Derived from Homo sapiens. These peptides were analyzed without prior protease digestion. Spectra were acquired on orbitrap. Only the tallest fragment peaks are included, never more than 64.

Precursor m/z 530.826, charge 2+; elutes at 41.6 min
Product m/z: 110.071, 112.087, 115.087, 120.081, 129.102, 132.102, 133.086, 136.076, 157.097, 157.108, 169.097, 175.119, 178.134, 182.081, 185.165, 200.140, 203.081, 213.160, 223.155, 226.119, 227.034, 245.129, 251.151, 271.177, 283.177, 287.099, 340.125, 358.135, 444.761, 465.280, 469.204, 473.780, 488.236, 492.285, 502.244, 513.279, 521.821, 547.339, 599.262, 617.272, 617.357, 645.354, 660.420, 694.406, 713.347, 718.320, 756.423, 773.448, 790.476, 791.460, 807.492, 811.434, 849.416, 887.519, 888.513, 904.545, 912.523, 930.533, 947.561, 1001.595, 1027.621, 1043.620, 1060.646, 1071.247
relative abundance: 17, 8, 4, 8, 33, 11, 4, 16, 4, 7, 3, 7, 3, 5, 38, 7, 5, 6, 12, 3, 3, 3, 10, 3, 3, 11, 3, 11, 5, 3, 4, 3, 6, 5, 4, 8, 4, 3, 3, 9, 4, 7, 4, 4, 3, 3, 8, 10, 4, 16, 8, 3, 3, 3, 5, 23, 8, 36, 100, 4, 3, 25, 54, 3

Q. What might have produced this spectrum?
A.
- RPFLMKRL: 0.99

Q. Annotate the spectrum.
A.
112.087: imm. R-NH3
120.081: imm. F
132.102: y1+
271.177: y2-NH3+
465.280: b7++
521.821: precursor-H2O++
547.339: y4+
617.357: a5+
645.354: b5+
660.420: y5+
756.423: b6-NH3+
773.448: b6+
807.492: y6+
887.519: y7-NH3+
904.545: y7+
912.523: b7-NH3+
1060.646: precursor+

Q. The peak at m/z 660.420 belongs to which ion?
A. Identity of m/z 660.420: y5+ - the last 5 residues (LMKRL), charge 1+.

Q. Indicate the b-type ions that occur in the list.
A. b5, b6 and b7.

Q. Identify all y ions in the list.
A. y1, y4, y5, y6 and y7.

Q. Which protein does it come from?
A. Nostrin (NOSTRIN, Q8IVI9), residues 404 to 411.